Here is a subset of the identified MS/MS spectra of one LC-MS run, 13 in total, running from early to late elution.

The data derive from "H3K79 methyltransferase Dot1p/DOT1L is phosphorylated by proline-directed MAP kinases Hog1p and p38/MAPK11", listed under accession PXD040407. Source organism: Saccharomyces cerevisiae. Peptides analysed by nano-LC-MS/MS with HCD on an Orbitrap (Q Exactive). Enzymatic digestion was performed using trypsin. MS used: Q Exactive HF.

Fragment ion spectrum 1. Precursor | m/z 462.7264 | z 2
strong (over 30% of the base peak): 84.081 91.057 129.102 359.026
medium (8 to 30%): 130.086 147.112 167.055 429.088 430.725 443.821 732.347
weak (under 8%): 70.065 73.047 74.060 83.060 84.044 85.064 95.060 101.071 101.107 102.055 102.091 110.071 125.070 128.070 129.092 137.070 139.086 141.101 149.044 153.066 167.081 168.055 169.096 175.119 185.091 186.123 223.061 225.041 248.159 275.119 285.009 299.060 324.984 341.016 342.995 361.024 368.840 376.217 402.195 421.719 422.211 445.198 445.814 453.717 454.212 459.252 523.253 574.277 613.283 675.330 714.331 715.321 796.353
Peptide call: KGTDM(+15.99)QTK
Assignment confidence: 90%
Peak annotations:
147.112: y1
248.159: y2
376.217: y3
523.253: y4
796.353: y7
186.123: b2
402.195: b4
275.119: b5²⁺
129.102: y1-H2O
130.086: y1-NH3
459.252: y4-CH4SO
574.277: y5-CH4SO
675.330: y6-CH4SO
732.347: y7-CH4SO
169.096: b2-NH3
101.107: a1
430.725: p-CH4SO²⁺
453.717: p-H2O²⁺
454.212: p-NH3²⁺
74.060: imm. T
84.044: imm. Q-NH3
84.081: imm. K-NH3
101.071: imm. Q

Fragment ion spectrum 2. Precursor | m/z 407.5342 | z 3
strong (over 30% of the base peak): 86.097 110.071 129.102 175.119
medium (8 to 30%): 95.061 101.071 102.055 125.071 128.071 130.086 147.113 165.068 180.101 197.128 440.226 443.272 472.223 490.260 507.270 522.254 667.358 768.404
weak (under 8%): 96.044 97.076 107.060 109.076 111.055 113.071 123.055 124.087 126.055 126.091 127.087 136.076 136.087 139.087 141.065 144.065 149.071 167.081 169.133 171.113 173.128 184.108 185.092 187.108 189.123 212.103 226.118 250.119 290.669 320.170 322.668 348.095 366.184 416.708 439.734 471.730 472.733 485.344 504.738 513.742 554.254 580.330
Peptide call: IM(+15.99)QTSHGM(+15.99)KR
Assignment confidence: 99%
Peak annotations:
175.119: y1
507.270: y4
322.668: y5²⁺
366.184: y6²⁺
416.708: y7²⁺
554.254: y9²⁺
443.272: y4-CH4SO
580.330: y5-CH4SO
290.669: y5-CH4SO²⁺
667.358: y6-CH4SO
471.730: y8-H2O²⁺
522.254: y9-CH4SO²⁺
197.128: b2-CH4SO
472.223: b4-H2O
86.097: imm. L/I
101.071: imm. Q
110.071: imm. H

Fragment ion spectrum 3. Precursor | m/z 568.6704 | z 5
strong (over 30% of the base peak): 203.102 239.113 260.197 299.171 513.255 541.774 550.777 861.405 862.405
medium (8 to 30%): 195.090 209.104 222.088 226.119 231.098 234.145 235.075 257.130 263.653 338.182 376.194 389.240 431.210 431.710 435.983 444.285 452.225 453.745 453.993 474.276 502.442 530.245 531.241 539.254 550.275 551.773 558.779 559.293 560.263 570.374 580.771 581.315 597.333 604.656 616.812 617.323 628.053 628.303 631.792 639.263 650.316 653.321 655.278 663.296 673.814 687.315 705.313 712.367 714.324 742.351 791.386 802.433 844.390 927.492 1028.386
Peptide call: TETHGEEEDAHDKKPHASKDAHELK
Assignment confidence: 90%
Peak annotations:
260.197: y2
389.240: y3
263.653: y4²⁺
597.333: y5
299.171: y5²⁺
712.367: y6
927.492: y8
802.433: y14²⁺
604.656: y16³⁺
502.442: y22⁵⁺
231.098: b2
1028.386: b9
559.293: y10-H2O²⁺
203.102: a2
452.225: int(AHDK)

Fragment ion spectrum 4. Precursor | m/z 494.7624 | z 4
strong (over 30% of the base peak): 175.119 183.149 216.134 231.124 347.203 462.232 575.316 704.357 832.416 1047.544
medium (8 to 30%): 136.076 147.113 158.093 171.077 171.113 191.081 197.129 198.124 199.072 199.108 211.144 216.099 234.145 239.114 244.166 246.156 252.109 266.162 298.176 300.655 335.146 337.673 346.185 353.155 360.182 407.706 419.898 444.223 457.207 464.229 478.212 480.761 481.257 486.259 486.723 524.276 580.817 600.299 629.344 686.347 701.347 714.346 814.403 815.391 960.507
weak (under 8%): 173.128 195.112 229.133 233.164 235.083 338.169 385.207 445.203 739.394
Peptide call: TNHKHTPISKQEIDTAR
Assignment confidence: 99%
Peak annotations:
175.119: y1
246.156: y2
347.203: y3
462.232: y4
575.316: y5
704.357: y6
832.416: y7
960.507: y8
480.761: y8²⁺
1047.544: y9
524.276: y9²⁺
580.817: y10²⁺
629.344: y11²⁺
419.898: y11³⁺
216.099: b2
353.155: b3
481.257: b4
360.182: b6²⁺
158.093: y1-NH3
444.223: y4-H2O
445.203: y4-NH3
686.347: y6-H2O
814.403: y7-H2O
815.391: y7-NH3
407.706: y7-H2O²⁺
739.394: y13-H2O²⁺
199.072: b2-NH3
335.146: b3-H2O
464.229: b4-NH3
600.299: b5-H2O
300.655: b5-H2O²⁺
701.347: b6-H2O
171.113: int(TP-CO)
183.149: int(PI-CO)
198.124: int(SK-H2O)
199.108: int(TP)
211.144: int(PI)
216.134: int(SK)
239.114: int(HT)
252.109: int(NH)
266.162: int(HK)
298.176: int(PIS)

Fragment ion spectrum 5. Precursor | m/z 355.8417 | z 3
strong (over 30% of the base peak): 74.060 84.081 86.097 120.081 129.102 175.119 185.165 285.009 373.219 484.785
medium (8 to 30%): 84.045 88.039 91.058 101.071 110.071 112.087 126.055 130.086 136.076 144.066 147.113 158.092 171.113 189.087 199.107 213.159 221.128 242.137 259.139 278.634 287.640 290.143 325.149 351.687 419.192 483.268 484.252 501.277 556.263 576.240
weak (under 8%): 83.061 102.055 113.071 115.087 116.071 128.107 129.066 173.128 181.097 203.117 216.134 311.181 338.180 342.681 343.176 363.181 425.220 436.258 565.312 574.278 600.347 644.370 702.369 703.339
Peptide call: DTFHRFDK
Assignment confidence: 98%
Peak annotations:
147.113: y1
74.060: y1²⁺
565.312: y4
702.369: y5
351.687: y5²⁺
425.220: y6²⁺
129.102: y1-H2O
130.086: y1-NH3
342.681: y5-H2O²⁺
343.176: y5-NH3²⁺
88.039: a1
189.087: a2
556.263: int(HRFD)
84.081: imm. K-NH3
110.071: imm. H
112.087: imm. R-NH3
120.081: imm. F

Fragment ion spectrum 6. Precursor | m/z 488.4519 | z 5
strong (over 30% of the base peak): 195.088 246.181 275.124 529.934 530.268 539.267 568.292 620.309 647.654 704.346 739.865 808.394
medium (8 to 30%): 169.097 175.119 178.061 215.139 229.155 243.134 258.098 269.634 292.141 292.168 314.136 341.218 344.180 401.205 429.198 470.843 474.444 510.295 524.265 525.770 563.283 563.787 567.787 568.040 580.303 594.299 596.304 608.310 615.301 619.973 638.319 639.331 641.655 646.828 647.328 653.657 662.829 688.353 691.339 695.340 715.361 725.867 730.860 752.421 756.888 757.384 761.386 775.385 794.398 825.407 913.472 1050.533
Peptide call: APGHHHTLVREENAHLETYKV
Assignment confidence: 90%
Peak annotations:
246.181: y2
510.295: y4
639.331: y5
752.421: y6
794.398: y13²⁺
529.934: y13³⁺
757.384: y19³⁺
169.097: b2
739.865: b13²⁺
775.385: b14²⁺
229.155: y2-NH3
730.860: b13-H2O²⁺
292.141: int(PGH)
344.180: int(LET)
429.198: int(PGHH)
530.268: y13³⁺ iso1

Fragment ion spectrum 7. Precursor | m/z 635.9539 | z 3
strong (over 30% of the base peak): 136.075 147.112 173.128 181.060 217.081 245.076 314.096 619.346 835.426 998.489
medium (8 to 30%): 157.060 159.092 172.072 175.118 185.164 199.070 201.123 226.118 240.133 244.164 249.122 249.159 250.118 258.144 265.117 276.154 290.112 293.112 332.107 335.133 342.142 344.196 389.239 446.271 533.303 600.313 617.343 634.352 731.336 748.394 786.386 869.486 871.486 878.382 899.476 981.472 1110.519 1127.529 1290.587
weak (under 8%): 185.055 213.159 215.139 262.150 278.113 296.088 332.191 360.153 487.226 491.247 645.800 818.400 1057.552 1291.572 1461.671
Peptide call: DESLGNYEYSNTSGNKK
Assignment confidence: 99%
Peak annotations:
147.112: y1
446.271: y4
533.303: y5
634.352: y6
748.394: y7
835.426: y8
998.489: y9
1127.529: y10
1290.587: y11
645.800: y11²⁺
731.336: y13²⁺
245.076: b2
332.107: b3
818.400: y8-NH3
314.096: b3-H2O
217.081: a2
172.072: int(GN)
173.128: int(SL-CO)
201.123: int(SL)
240.133: int(SLG-H2O)
250.118: int(NY-CO)
258.144: int(SLG)
265.117: int(YE-CO)
278.113: int(NY)
293.112: int(YE)
335.133: int(GNY)
360.153: int(NTSG)
136.075: imm. Y

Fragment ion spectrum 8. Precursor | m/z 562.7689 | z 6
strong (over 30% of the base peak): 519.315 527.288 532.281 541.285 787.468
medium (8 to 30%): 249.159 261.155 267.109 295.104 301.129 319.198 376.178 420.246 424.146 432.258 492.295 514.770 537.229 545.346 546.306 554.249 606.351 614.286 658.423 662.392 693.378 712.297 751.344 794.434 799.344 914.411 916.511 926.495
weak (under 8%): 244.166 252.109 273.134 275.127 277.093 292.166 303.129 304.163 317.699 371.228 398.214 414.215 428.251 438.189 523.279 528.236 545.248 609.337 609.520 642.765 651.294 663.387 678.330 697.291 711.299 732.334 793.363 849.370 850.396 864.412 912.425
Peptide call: YKLTGVIYHHGVSSDGGHYTADVYHSEHNK
Assignment confidence: 90%
Peak annotations:
261.155: y2
398.214: y3
614.286: y5
751.344: y6
376.178: y6²⁺
914.411: y7
732.334: y12²⁺
292.166: b2
662.392: b6
849.370: y15-NH3²⁺

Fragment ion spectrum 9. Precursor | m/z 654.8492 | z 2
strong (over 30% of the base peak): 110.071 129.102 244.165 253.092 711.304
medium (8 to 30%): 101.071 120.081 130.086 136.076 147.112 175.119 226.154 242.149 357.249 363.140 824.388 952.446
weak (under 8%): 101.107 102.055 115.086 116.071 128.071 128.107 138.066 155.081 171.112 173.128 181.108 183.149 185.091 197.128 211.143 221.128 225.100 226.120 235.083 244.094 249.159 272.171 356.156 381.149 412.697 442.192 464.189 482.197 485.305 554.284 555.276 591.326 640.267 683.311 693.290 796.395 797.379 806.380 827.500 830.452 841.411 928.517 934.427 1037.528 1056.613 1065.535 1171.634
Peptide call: HDQTTGALQLPK
Assignment confidence: 99%
Peak annotations:
147.112: y1
244.165: y2
357.249: y3
485.305: y4
827.500: y8
1171.634: y11
253.092: b2
381.149: b3
482.197: b4
640.267: b6
711.304: b7
356.156: b7²⁺
824.388: b8
412.697: b8²⁺
952.446: b9
1065.535: b10
129.102: y1-H2O
130.086: y1-NH3
226.154: y2-H2O
235.083: b2-H2O
363.140: b3-H2O
464.189: b4-H2O
693.290: b7-H2O
806.380: b8-H2O
934.427: b9-H2O
225.100: a2
683.311: a7
796.395: a8
1037.528: a10
183.149: int(LP-CO)
211.143: int(LP)
242.149: int(LQ)
244.094: int(DQ)
101.071: imm. Q
101.107: imm. K
110.071: imm. H

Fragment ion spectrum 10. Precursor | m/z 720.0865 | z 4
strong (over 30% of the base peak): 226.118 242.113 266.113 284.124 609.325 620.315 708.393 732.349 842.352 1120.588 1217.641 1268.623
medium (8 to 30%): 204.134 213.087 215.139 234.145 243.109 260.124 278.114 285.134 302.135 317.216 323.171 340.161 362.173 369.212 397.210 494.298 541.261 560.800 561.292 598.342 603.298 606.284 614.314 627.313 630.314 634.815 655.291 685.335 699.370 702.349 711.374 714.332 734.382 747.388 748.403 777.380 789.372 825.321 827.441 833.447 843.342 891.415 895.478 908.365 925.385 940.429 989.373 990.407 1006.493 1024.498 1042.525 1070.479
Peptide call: FHNSNNAGM(+15.99)PQNQGFPPQFKPYQGR
Assignment confidence: 90%
Peak annotations:
620.315: y5
748.403: y6
895.478: y7
1120.588: y9
560.800: y9²⁺
1217.641: y10
609.325: y10²⁺
711.374: y12²⁺
630.314: y16³⁺
285.134: b2
842.352: b8
989.373: b9
825.321: b8-NH3
925.385: b9-CH4SO
243.109: int(NAG)
323.171: int(PPQ)
340.161: int(PQN)

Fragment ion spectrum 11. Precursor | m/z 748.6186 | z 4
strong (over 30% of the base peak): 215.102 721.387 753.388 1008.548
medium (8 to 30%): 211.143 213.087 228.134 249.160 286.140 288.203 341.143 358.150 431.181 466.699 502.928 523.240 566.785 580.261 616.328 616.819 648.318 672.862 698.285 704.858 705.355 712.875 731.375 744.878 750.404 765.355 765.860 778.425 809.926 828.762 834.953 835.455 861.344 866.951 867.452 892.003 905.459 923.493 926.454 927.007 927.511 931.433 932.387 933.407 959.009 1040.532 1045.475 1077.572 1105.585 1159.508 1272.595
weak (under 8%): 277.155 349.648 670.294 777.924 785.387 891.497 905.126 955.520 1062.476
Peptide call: VDPDQYGHYALNLPIYTHFTAPM(+15.99)RR
Assignment confidence: 90%
Peak annotations:
566.785: y9²⁺
648.318: y10²⁺
704.858: y11²⁺
753.388: y12²⁺
809.926: y13²⁺
866.951: y14²⁺
923.493: y15²⁺
959.009: y16²⁺
1040.532: y17²⁺
926.454: y23³⁺
215.102: b2
672.862: y11-CH4SO²⁺
721.387: y12-CH4SO²⁺
744.878: y12-NH3²⁺
777.924: y13-CH4SO²⁺
834.953: y14-CH4SO²⁺
891.497: y15-CH4SO²⁺
927.007: y16-CH4SO²⁺
1008.548: y17-CH4SO²⁺
341.143: int(PDQ)
358.150: int(YGH)
698.285: int(PDQYGH)
705.355: y11²⁺ iso1
778.425: y13-CH4SO²⁺ iso1
835.455: y14-CH4SO²⁺ iso1
867.452: y14²⁺ iso1
892.003: y15-CH4SO²⁺ iso1
927.511: y16-CH4SO²⁺ iso1

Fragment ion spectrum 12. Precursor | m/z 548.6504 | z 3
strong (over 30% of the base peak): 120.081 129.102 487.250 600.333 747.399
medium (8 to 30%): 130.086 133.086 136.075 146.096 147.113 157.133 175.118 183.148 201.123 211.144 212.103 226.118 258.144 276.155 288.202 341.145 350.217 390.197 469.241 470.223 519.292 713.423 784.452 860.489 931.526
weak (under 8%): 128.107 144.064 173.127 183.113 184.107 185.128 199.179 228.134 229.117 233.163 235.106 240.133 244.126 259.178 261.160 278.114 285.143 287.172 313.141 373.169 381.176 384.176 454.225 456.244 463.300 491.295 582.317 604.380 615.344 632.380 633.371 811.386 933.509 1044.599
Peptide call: KYGGILDIALLPNEK
Assignment confidence: 99%
Peak annotations:
147.113: y1
276.155: y2
390.197: y3
487.250: y4
244.126: y4²⁺
600.333: y5
713.423: y6
784.452: y7
519.292: b5
632.380: b6
747.399: b7
860.489: b8
931.526: b9
1044.599: b10
129.102: y1-H2O
130.086: y1-NH3
258.144: y2-H2O
373.169: y3-NH3
469.241: y4-H2O
470.223: y4-NH3
582.317: y5-H2O
615.344: b6-NH3
491.295: a5
604.380: a6
157.133: int(IA-CO)
183.148: int(LP-CO)
184.107: int(PN-CO)
185.128: int(IA)
201.123: int(LD-CO)
211.144: int(LP)
212.103: int(PN)
228.134: int(GGI)
229.117: int(LD)
278.114: int(YGG)
341.145: int(PNE)
454.225: int(LPNE)
136.075: imm. Y

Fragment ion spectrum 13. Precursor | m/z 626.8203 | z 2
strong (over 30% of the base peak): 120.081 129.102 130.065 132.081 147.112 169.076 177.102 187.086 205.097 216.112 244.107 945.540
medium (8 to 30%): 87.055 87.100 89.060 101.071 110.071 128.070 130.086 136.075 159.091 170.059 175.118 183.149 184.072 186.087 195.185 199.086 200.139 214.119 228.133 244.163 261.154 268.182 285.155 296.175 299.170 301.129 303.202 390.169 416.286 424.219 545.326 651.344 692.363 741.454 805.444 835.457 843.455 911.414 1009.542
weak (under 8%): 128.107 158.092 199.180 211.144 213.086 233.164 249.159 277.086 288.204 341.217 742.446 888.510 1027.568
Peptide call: GWGFIM(+15.99)ELGVK
Assignment confidence: 99%
Peak annotations:
147.112: y1
303.202: y3
416.286: y4
545.326: y5
692.363: y6
805.444: y7
1009.542: y9
244.107: b2
301.129: b3
129.102: y1-H2O
130.086: y1-NH3
945.540: y9-CH4SO
216.112: a2
390.169: int(IM(+15.99)E)
120.081: imm. F
159.091: imm. W